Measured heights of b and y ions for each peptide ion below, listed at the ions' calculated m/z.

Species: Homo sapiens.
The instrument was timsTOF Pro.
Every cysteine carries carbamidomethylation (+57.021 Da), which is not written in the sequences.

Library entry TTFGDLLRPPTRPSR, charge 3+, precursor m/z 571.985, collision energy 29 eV
756.426;999 (y13(2+)),
654.381;687 (y11(2+)),
359.204;645 (y3),
806.950;581 (y14(2+)),
726.902;489 (b13(2+)),
682.891;482 (y12(2+)),
515.305;397 (y4),
596.867;397 (y10(2+)),
405.733;390 (y7(2+)),
678.375;390 (b12(2+)),
904.489;361 (b8),
770.418;347 (b14(2+)),
810.458;333 (y7),
966.559;262 (y8),
522.219;255 (b5),
748.388;227 (b7),
635.304;198 (b6),
407.193;191 (b4)

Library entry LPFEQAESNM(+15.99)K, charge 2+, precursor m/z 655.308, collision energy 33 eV
408.191;999 (y3),
624.266;946 (y5),
815.393;706 (b7),
1099.472;679 (y9),
487.255;626 (b4),
211.144;599 (b2),
823.361;453 (y7),
695.303;413 (y6),
952.404;360 (y8),
1163.504;360 (b10),
495.223;293 (y4)

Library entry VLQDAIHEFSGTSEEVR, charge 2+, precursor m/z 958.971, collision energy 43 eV
341.218;999 (b3),
906.468;982 (b8),
1053.536;758 (b9),
403.230;732 (y3),
864.406;698 (y8),
640.366;663 (b6),
274.187;594 (y2),
777.374;551 (y7),
527.282;525 (b5),
1140.568;456 (b10),
456.245;448 (b4),
532.273;439 (y4),
1643.755;422 (b15),
1277.576;413 (y11),
777.425;388 (b7),
720.352;379 (y6),
1011.474;319 (y9),
619.305;241 (y5),
1140.517;207 (y10),
1390.660;86 (y12)

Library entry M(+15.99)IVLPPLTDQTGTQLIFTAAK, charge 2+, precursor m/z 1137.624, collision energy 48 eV
360.195;999 (b3),
473.279;756 (b4),
537.303;313 (y5),
261.127;266 (b2),
1393.732;193 (y13),
780.469;142 (b7),
763.471;120 (y7),
881.516;120 (b8),
1049.599;120 (y10),
1278.705;120 (y12),
1282.671;95 (b12),
570.332;76 (b5),
650.387;76 (y6),
390.235;73 (y4),
1225.650;38 (b11),
1511.777;35 (b14)

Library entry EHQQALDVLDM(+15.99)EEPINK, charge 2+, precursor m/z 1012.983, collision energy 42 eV
261.156;999 (y2),
1431.704;815 (y12),
594.263;789 (b5),
267.109;762 (b2),
991.440;749 (y8),
395.167;723 (b3),
729.378;618 (y6),
600.335;592 (y5),
1034.526;592 (b9),
921.442;473 (b8),
471.293;197 (y4)

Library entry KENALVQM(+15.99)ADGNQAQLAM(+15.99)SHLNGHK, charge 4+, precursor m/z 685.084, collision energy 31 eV
644.304;999 (b12(2+)),
470.227;982 (y8(2+)),
392.222;975 (b7(2+)),
1010.484;934 (y9),
1123.568;811 (y10),
811.397;712 (y15(2+)),
899.941;712 (b17(2+)),
556.309;688 (b5),
655.377;679 (b6),
661.835;639 (y12(2+)),
626.317;598 (y11(2+)),
868.910;573 (y16(2+)),
904.429;565 (y17(2+)),
725.865;540 (y13(2+)),
977.947;540 (y18(2+)),
783.436;467 (b7),
1116.535;450 (b10),
562.287;434 (y10(2+)),
328.192;426 (b6(2+)),
792.411;410 (y7),
455.236;369 (y4),
505.745;360 (y9(2+)),
930.471;319 (b8),
443.225;287 (b4),
1001.508;229 (b9),
568.320;221 (y5),
939.447;197 (y8),
705.379;180 (y6),
465.739;164 (b8(2+))

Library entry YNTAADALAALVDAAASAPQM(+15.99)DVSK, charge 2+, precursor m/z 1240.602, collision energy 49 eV
636.262;999 (b6),
234.145;730 (y2),
448.240;701 (y4),
1660.821;634 (y17),
1191.567;605 (y12),
891.421;577 (b9),
1075.542;567 (b11),
820.384;557 (b8),
891.424;557 (y8),
707.299;500 (b7),
978.456;480 (y9),
1049.493;451 (y10),
820.387;442 (y7),
595.276;413 (y5),
1120.530;394 (y11),
962.458;317 (b10),
1589.784;288 (y16),
1306.594;230 (y13),
1405.663;221 (y14),
1502.749;202 (b16),
1431.711;144 (b15),
1289.637;106 (b13)

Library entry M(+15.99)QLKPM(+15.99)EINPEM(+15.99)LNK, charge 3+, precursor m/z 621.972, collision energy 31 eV
559.273;999 (b9(2+)),
445.709;927 (b7(2+)),
674.318;825 (y11(2+)),
381.188;724 (b6(2+)),
747.371;702 (y6),
794.907;536 (y13(2+)),
487.752;514 (y8(2+)),
890.411;514 (b7),
374.240;478 (y3),
650.318;427 (y5),
431.210;391 (y7(2+)),
614.333;391 (b5),
261.156;376 (y2),
861.413;369 (y7),
858.937;362 (y14(2+)),
974.498;348 (y8),
1003.495;340 (b8),
521.275;326 (y4),
389.185;319 (b3),
738.365;319 (y12(2+)),
745.838;319 (b12(2+)),
802.380;319 (b13(2+)),
502.251;311 (b8(2+)),
276.101;297 (b2),
1117.538;261 (b9),
761.368;203 (b6),
517.280;195 (b4),
1103.540;195 (y9),
374.189;152 (y6(2+))